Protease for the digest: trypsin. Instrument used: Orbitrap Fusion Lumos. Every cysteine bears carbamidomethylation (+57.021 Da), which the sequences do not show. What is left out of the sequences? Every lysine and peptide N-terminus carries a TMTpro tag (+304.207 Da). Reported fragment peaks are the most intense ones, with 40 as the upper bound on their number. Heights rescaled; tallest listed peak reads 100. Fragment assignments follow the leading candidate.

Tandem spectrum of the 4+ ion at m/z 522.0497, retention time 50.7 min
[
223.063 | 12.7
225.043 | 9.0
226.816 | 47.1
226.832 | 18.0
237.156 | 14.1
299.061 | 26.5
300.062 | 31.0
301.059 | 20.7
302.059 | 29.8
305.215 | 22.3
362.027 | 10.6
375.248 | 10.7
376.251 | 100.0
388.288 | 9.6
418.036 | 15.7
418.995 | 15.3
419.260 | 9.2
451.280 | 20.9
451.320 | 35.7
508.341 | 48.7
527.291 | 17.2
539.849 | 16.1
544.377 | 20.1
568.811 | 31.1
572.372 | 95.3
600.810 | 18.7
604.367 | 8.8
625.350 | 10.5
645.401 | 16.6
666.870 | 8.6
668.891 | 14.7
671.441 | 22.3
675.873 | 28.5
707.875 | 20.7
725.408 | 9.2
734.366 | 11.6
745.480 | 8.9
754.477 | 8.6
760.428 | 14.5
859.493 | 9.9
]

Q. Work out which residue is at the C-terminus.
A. The residue is lysine (K).

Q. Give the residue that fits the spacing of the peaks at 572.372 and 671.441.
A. A residue mass of 99.068, that of valine (V), matches the observed gap of 99.069.

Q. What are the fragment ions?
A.
  451.32 y1
  508.34 y2
  645.40 y3
  760.43 y4
  859.49 y5
  527.29 y7++
  600.81 y8++
  707.88 y10++
  376.25 b1
  572.37 b3
  671.44 b4
  568.81 y8-CH4SO++
  675.87 y10-CH4SO++
  754.48 b5-H2O
  544.38 a3
  305.22 whole tag

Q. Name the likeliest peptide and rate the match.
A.
#1 APVVTIM[Oxidation]GHVDHGK (confidence 99%)

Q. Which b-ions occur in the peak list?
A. b1, b3 and b4.